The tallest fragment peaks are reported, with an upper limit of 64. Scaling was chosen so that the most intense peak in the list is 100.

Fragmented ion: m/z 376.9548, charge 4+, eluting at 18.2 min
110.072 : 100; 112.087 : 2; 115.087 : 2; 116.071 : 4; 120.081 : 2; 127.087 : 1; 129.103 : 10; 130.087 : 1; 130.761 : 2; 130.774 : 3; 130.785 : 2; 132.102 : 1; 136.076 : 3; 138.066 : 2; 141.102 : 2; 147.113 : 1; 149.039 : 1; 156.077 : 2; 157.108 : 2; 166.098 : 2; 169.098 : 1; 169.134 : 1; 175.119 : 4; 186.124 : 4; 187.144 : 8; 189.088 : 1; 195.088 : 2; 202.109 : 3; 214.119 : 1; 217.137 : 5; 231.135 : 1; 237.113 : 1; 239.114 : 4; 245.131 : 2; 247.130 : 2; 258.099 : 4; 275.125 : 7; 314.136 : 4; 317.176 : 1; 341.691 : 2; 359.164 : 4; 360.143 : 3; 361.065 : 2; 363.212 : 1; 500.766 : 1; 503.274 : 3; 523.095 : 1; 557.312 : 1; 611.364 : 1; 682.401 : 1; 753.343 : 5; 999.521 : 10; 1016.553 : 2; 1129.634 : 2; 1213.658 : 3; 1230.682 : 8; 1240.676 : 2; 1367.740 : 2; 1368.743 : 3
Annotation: 110.072 [H immonium] | 112.087 [R-NH3 immonium] | 138.066 [b2²⁺] | 157.108 [y1-H2O] | 175.119 [y1] | 239.114 [int(HT)] | 245.131 [b4²⁺] | 247.130 [a2] | 275.125 [b2] | 503.274 [y4] | 999.521 [y9-NH3] | 1016.553 [y9] | 1129.634 [y10] | 1213.658 [y11-NH3] | 1230.682 [y11] | 1367.740 [y12] | 1368.743 [y12+i]
Candidate: HHTIGGSRRAAWR (confidence 0.99)
PTMs: none
Formula: C64H101N27O16
Error: -1.2 ppm
Bonds covered: 6 of 12
Source protein: Large ribosomal subunit protein eL15 (RPL15, P61313)
Location: 181-193
Protein's organism: Homo sapiens
Residues whose order the peaks leave open: G5-R9, A10-W12

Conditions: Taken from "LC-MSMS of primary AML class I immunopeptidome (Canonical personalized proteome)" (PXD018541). Derived from Homo sapiens. Sample details: material: leukemic blasts; clinical group: acute myeloid leukemia; extract: MHC class I peptides. Digestion enzyme: none used. MS used: Q Exactive HF.